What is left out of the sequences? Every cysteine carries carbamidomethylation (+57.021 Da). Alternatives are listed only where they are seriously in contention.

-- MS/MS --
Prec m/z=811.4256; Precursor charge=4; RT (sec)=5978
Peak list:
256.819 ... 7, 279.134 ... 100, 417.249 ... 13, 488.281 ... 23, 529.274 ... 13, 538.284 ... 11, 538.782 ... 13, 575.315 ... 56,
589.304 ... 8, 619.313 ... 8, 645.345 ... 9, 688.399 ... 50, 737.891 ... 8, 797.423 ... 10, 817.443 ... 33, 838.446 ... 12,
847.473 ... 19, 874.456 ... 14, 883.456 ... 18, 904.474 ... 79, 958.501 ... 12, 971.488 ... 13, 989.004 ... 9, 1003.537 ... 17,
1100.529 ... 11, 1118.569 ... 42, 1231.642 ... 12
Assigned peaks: 417.249 [y3 +IER], 488.281 [y4 +A], 575.315 [y5 +S], 688.399 [y6 +L], 817.443 [y7 +E], 904.474 [y8 +S], 1003.537 [y9 +V], 1118.569 [y10 +D], 1231.642 [y11 +L], 538.284 [b11-H2O++], 645.345 [b13-H2O++], 883.456 [b18-NH3++], 538.782 [b11-H2O++ isotope]
Leading candidate: LGHNGPLTTTTLTTTTTATQLDVSELSAIER
Confidence: fairly high, 90%
Elemental formula: C137H232N38O52 | Calculated mass: 3241.6678 Da | Cleavages seen: 9 of 30 | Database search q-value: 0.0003 | From protein: Anaphase-promoting complex subunit CDC16 (CDC16, P09798) | Location: 202-232 | Taxon: Saccharomyces cerevisiae | Residues the ladder does not order: L1-Q20, I29-R31

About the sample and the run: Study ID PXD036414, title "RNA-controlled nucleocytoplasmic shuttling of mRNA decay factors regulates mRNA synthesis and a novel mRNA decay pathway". This one is from Saccharomyces cerevisiae. Experimental condition: treatment: anti-FLAG pull-down (bait Xrn1-FLAG); extract: SDS-PAGE in-gel tryptic digest. The proteins underwent trypsin digestion. The spectra come from Q Exactive, and fragmentation was by HCD.